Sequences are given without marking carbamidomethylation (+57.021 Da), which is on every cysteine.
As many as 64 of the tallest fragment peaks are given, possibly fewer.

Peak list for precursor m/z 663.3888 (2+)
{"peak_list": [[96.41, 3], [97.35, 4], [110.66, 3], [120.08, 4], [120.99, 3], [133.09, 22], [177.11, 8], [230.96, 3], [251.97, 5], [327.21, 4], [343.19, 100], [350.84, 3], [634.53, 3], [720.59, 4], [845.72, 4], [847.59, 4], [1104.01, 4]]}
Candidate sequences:
- RWALPVDLSIR: 0.60
- something else: 0.40
Precursor neutral mass: 1324.763 Da
Assignments: 343.19 = b2

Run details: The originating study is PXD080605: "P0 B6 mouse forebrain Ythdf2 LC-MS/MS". Sample origin: Mus musculus. Conditions of this sample: strain: C57BL/6; material: forebrain; time: postnatal day 0; genotype: wild type; treatment: Ythdf2 antibody pull-down; extract: co-immunoprecipitation, in-gel digest. Proteins were proteolysed with trypsin. For these measurements the instrument was Q Exactive Plus and fragmentation was done by HCD.